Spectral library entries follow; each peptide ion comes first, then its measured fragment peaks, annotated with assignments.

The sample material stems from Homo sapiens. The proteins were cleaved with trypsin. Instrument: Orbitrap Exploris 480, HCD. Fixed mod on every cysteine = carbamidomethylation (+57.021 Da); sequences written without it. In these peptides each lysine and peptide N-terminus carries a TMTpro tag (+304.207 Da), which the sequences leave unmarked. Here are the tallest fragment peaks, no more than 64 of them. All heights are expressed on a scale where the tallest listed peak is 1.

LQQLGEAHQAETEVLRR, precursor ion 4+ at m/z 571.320
110.071 -- 0.62 = imm(H)
112.087 -- 0.08 = imm(R-NH3)
120.081 -- 0.06
175.119 -- 0.46 = y1
195.656 -- 0.09
209.104 -- 0.14 = AH internal
230.171 -- 0.08
240.098 -- 0.07
266.125 -- 0.07 = HQ internal
272.191 -- 0.07 = y4^2
273.682 -- 0.19
282.195 -- 0.06
305.215 -- 0.30 = cleaved tag
323.226 -- 0.06
337.162 -- 0.06 = AHQ internal
337.712 -- 0.06
367.172 -- 0.06
387.235 -- 0.12 = y6^2
390.304 -- 0.16 = a1
395.167 -- 0.09 = GEAH internal
413.559 -- 0.16 = y10^3
417.295 -- 0.07
418.299 -- 0.96 = b1
435.325 -- 0.22
451.320 -- 0.21
487.277 -- 0.19 = y8^2
499.260 -- 0.09 = y13^3
518.364 -- 0.07 = a2
523.225 -- 0.06
542.791 -- 0.11 = y9-NH3^2
543.373 -- 0.08 = y4
545.354 -- 0.07
546.357 -- 0.93 = b2
548.373 -- 0.09
551.305 -- 0.34 = y9^2
563.385 -- 0.10
611.322 -- 0.12 = y10-NH3^2
619.834 -- 0.42 = y10^2
636.311 -- 0.06
646.419 -- 0.12 = a3
655.350 -- 0.45
674.415 -- 0.68 = b3
719.871 -- 0.10 = y12^2
730.869 -- 0.08
739.378 -- 0.09 = y13-H2O^2
739.873 -- 0.11 = y13-NH3^2
748.384 -- 1.00 = y13^2
756.440 -- 0.08 = y6-NH3
796.416 -- 0.08 = y14-NH3^2
799.433 -- 0.07
804.925 -- 0.31 = y14^2
817.445 -- 0.09
860.445 -- 0.14 = y15-NH3^2
868.959 -- 0.07 = y15^2
915.962 -- 0.07
924.477 -- 0.07 = y16-NH3^2
932.985 -- 0.06 = y16^2
945.501 -- 0.06
956.521 -- 0.20
973.542 -- 0.11 = y8
1067.553 -- 0.06
1084.573 -- 0.14 = y9-NH3
1101.608 -- 0.08 = y9
1321.653 -- 0.06
Match confidence: 99%

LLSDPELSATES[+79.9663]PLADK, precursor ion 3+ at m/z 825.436
110.071 -- 0.08
120.081 -- 0.07
136.076 -- 0.04
139.087 -- 0.03
155.081 -- 0.02
167.082 -- 0.06
183.149 -- 0.08 = PL-CO internal
185.092 -- 0.03 = DP-CO internal
195.077 -- 0.04
199.108 -- 0.05 = PE-CO internal
201.123 -- 0.03 = LS internal
211.144 -- 0.03 = PL internal
213.088 -- 0.04 = DP internal
227.103 -- 0.15 = PE internal
230.170 -- 0.07
233.181 -- 0.02
242.114 -- 0.03
250.119 -- 0.04
278.114 -- 0.03
280.166 -- 0.10
300.119 -- 0.03 = SDP internal
305.215 -- 0.09 = cleaved tag
323.226 -- 0.02
363.203 -- 0.03
388.289 -- 0.07
390.304 -- 0.03 = a1
391.198 -- 0.04
409.208 -- 0.05
415.752 -- 0.06 = y5-NH3^2
418.298 -- 0.15 = b1
424.262 -- 0.06 = y5^2
451.320 -- 0.40 = y1
458.775 -- 0.12 = y6-H3PO4^2
480.273 -- 0.03
487.970 -- 0.03
531.383 -- 0.11 = b2
566.347 -- 0.42 = y2
571.325 -- 0.05
580.327 -- 0.02
618.415 -- 0.11 = b3
636.384 -- 0.02
637.385 -- 0.47 = y3
715.432 -- 0.05 = b4-H2O
732.440 -- 0.06
733.442 -- 1.00 = b4
750.469 -- 0.12 = y4
808.419 -- 0.04
847.523 -- 0.17 = y5
915.518 -- 0.04
916.547 -- 0.07 = y6-H3PO4
931.543 -- 0.04 = a6
959.538 -- 0.49 = b6
1027.576 -- 0.04
1044.626 -- 0.03 = a7
1045.587 -- 0.07 = y7-H3PO4
1072.621 -- 0.12 = b7
1141.637 -- 0.05 = b8-H2O
1146.634 -- 0.04 = y8-H3PO4
1159.650 -- 0.07 = b8
1212.682 -- 0.04 = b9-H2O
1230.696 -- 0.05 = b9
1304.700 -- 0.04 = y10-H3PO4
1313.730 -- 0.04 = b10-H2O
1331.740 -- 0.02 = b10
Match confidence: 99%

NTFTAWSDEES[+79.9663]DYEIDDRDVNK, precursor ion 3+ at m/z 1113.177
136.076 -- 0.08 = imm(Y)
138.055 -- 0.38
159.092 -- 0.13 = imm(W)
168.066 -- 0.12
204.087 -- 0.27
230.170 -- 0.34
232.177 -- 0.11
233.180 -- 0.25
305.215 -- 0.34 = cleaved tag
323.226 -- 0.09
388.289 -- 0.19
391.263 -- 0.09 = a1
419.257 -- 0.49 = b1
451.320 -- 0.43 = y1
468.283 -- 0.37 = y5^2
492.310 -- 0.12 = a2
520.306 -- 0.38 = b2
525.797 -- 0.61 = y6^2
565.364 -- 0.18 = y2
639.379 -- 0.13 = a3
640.359 -- 0.13
649.361 -- 0.08 = b3-H2O
664.435 -- 0.23 = y3
667.375 -- 0.44 = b3
704.374 -- 0.08 = y9^2
750.415 -- 0.15 = b4-H2O
768.421 -- 0.45 = b4
775.423 -- 0.09
779.451 -- 0.12
780.449 -- 0.12
781.442 -- 0.08
785.906 -- 0.47 = y10^2
795.437 -- 0.09
811.466 -- 0.09 = a5
821.448 -- 0.15 = b5-H2O
839.458 -- 0.75 = b5
843.421 -- 0.13 = y11^2
890.450 -- 0.09
894.465 -- 0.11
935.561 -- 0.15 = y5
942.954 -- 0.12
997.545 -- 0.14 = a6
1006.974 -- 0.13 = y14-H3PO4^2
1025.535 -- 0.22 = b6
1050.587 -- 0.23 = y6
1065.063 -- 0.15
1074.854 -- 0.20
1080.851 -- 1.00
1086.856 -- 0.15
1108.500 -- 0.15
1165.615 -- 0.09 = y7
1166.617 -- 0.09 = y7 isotope
1201.541 -- 0.15
1227.594 -- 0.21 = b8
1237.068 -- 0.11
1287.585 -- 0.09
1410.676 -- 0.09
1411.648 -- 0.19
1506.686 -- 0.09
1531.704 -- 0.12
1540.202 -- 0.09
1540.700 -- 0.39
1549.715 -- 0.09
1570.801 -- 0.11 = y10
Match confidence: 98%

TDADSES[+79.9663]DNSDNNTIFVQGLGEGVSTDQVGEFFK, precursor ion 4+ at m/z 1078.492
120.081 -- 0.30 = imm(F)
186.088 -- 0.05 = QG internal
187.072 -- 0.13 = DA internal
189.087 -- 0.05 = ST internal
216.098 -- 0.07 = NT internal
219.149 -- 0.06
228.134 -- 0.06 = VQ internal
230.171 -- 0.06
244.093 -- 0.17 = DQ internal
285.156 -- 0.05 = VQG internal
299.172 -- 0.05 = QGL internal
305.215 -- 0.07 = cleaved tag
312.131 -- 0.06
343.161 -- 0.06 = DQV internal
406.263 -- 0.08 = b1
432.173 -- 0.06 = STDQ internal
432.225 -- 0.05 = FVQG internal
451.320 -- 0.83 = y1
521.289 -- 0.21 = b2
525.229 -- 0.05
531.242 -- 0.06
592.327 -- 0.17 = b3
598.389 -- 0.85 = y2
646.274 -- 0.05
703.779 -- 0.05
707.354 -- 0.31 = b4
745.458 -- 0.55 = y3
776.377 -- 0.11 = b5-H2O
794.386 -- 0.06 = b5
817.826 -- 0.05
818.317 -- 0.05
850.339 -- 0.06
850.833 -- 0.08
858.850 -- 0.06
859.344 -- 0.17
867.856 -- 0.15
868.354 -- 0.24
874.500 -- 0.15 = y4
876.863 -- 0.12
899.820 -- 0.05
905.418 -- 0.24 = b6-H2O
907.838 -- 0.05
908.332 -- 0.13
910.897 -- 0.06
913.510 -- 0.05 = y5-H2O
916.843 -- 0.15
923.428 -- 0.06 = b6
925.849 -- 0.11
931.521 -- 1.00 = y5
992.451 -- 0.10 = b7-H3PO4
1030.591 -- 0.21 = y6
1072.402 -- 0.05
1107.478 -- 0.17 = b8-H3PO4
1141.625 -- 0.05 = y7-NH3
1158.651 -- 0.07 = y7
1205.453 -- 0.11 = b8
1221.522 -- 0.12 = b9-H3PO4
1273.674 -- 0.08 = y8
1308.552 -- 0.05 = b10-H3PO4
1319.494 -- 0.08 = b9
1374.724 -- 0.05 = y9
1423.579 -- 0.08 = b11-H3PO4
1461.756 -- 0.11 = y10
1521.563 -- 0.06 = b11
Match confidence: 90%

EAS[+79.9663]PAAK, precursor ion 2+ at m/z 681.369
110.071 -- 0.12
175.119 -- 0.07
230.170 -- 0.17
232.178 -- 0.04
233.181 -- 0.10
305.215 -- 0.18 = cleaved tag
323.226 -- 0.04
366.186 -- 0.04
388.288 -- 0.08
392.247 -- 0.04
406.263 -- 0.11 = a1
434.258 -- 0.44 = b1
445.273 -- 0.15
451.320 -- 0.36 = y1
463.284 -- 0.03
477.299 -- 0.04 = a2
501.252 -- 0.04
505.294 -- 0.19 = b2
522.357 -- 0.24 = y2
530.309 -- 0.04
556.306 -- 0.03
574.315 -- 0.80 = b3-H3PO4
574.373 -- 0.04
592.326 -- 0.19
593.393 -- 0.09 = y3
623.310 -- 0.04
623.379 -- 0.06
632.321 -- 0.09
632.381 -- 1.00 = precursor-H3PO4^2
641.387 -- 0.74
670.372 -- 0.04
671.369 -- 0.07 = b4-H3PO4
690.447 -- 0.87 = y4
714.415 -- 0.04
742.402 -- 0.15 = b5-H3PO4
759.468 -- 0.13 = y5-H3PO4
777.480 -- 0.03
785.453 -- 0.05
787.465 -- 0.05
813.443 -- 0.15 = b6-H3PO4
819.490 -- 0.10
830.508 -- 0.21 = y6-H3PO4
831.447 -- 0.09
840.382 -- 0.05 = b5
848.515 -- 0.05
911.420 -- 0.04 = b6
959.547 -- 0.08
1031.585 -- 0.04
1034.599 -- 0.08
1085.610 -- 0.06
1090.627 -- 0.04
1091.619 -- 0.06
1102.621 -- 0.35
1103.620 -- 0.36
1106.634 -- 0.23
1107.634 -- 0.23
1108.641 -- 0.34
1120.626 -- 0.10
1121.634 -- 0.15
1124.643 -- 0.07
1125.645 -- 0.10
1126.650 -- 0.11
1201.601 -- 0.05
1206.618 -- 0.04
Match confidence: 99%